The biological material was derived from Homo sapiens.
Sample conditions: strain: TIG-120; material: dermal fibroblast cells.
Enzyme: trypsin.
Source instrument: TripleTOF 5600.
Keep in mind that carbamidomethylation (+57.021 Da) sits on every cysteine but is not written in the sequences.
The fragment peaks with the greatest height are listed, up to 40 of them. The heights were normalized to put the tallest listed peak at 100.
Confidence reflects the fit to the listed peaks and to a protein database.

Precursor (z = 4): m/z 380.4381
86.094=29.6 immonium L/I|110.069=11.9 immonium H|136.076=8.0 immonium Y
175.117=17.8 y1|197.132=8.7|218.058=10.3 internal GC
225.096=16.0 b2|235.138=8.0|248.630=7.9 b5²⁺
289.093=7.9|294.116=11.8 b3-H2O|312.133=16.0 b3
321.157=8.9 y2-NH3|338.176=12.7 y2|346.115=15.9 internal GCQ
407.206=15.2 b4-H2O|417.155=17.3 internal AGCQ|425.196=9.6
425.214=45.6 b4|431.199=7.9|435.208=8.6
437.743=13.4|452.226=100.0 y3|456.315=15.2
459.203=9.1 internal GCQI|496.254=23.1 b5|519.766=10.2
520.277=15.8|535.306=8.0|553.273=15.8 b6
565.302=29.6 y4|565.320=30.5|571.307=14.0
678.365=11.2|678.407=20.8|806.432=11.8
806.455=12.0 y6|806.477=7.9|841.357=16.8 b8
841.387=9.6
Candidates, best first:
* HSSLAGCQIINYR, very likely
Precursor mass error: -11.6 ppm
Bond coverage: 11 of 12
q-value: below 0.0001
Protein: Clathrin heavy chain 1 (CLTC, Q00610)
Residues: 145-157
Organism: Homo sapiens
Neutral mass: 1517.723 Da